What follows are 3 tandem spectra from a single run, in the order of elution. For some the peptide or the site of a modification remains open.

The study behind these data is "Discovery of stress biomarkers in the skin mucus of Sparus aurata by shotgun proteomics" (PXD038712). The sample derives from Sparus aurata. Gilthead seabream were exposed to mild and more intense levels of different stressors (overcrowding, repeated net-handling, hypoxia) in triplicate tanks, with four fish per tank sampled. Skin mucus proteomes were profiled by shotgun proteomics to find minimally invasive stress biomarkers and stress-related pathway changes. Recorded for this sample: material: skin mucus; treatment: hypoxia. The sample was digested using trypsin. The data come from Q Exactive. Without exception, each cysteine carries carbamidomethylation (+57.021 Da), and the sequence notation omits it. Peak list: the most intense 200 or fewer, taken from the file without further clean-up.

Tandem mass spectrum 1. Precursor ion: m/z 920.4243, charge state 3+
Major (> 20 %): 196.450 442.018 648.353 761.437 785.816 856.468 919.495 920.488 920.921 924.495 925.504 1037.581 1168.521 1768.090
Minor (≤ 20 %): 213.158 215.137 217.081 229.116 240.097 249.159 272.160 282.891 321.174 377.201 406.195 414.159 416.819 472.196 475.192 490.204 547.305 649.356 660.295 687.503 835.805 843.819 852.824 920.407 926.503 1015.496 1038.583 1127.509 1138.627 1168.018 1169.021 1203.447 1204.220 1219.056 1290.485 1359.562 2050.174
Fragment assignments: none
Possible sequences: no confident match

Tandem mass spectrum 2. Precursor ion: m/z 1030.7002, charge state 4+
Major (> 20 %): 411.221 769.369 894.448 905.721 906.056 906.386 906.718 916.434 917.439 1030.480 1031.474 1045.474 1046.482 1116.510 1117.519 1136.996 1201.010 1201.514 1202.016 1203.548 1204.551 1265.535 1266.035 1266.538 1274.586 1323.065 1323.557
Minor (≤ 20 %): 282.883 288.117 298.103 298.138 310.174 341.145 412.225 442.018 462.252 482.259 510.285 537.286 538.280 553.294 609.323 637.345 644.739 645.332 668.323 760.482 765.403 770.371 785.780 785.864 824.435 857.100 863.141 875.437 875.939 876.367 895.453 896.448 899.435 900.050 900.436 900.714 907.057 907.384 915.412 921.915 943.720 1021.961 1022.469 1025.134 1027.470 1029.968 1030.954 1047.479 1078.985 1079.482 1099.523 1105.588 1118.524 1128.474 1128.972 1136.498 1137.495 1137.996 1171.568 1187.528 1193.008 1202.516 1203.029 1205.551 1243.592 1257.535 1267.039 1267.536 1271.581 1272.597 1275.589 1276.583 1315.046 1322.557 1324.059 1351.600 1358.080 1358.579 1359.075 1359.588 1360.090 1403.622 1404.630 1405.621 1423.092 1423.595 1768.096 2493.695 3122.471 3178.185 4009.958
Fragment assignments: none
Possible sequences: no peptide assigned

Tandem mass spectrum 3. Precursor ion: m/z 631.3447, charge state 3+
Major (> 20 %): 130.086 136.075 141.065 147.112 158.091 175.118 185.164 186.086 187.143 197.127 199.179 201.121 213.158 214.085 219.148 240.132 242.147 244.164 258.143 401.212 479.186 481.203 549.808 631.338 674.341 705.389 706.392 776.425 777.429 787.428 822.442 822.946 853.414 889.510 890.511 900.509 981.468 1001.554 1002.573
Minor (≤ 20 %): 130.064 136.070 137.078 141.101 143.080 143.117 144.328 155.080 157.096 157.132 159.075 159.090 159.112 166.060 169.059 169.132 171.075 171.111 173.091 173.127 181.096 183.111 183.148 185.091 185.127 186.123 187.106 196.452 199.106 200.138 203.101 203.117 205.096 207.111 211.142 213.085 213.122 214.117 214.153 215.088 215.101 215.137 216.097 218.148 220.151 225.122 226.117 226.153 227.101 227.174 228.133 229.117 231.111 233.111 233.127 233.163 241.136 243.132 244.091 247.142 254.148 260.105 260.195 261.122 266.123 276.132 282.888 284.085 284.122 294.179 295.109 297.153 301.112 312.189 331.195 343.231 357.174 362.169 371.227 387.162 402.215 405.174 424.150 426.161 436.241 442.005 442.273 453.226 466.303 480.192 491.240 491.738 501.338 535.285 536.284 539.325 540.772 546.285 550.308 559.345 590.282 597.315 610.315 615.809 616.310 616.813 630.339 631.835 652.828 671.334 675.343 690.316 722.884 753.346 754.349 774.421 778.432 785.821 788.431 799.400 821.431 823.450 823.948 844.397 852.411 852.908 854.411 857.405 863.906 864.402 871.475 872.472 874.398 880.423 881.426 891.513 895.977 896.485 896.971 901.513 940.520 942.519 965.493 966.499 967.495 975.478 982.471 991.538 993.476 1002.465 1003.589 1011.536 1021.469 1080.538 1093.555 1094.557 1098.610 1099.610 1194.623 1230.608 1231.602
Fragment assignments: none
Possible sequences: no peptide assigned
Several fragments fit a peptide of similar m/z: ASVILAGLGFSPK, 2+, precursor 630.37. Ions: 147.112 y1 | 159.075 b2 | 244.164 y2 | 258.143 b3 | 331.195 y3 | 371.227 b4 | 535.285 y5 | 705.389 y7 | 776.425 y8 | 889.510 y9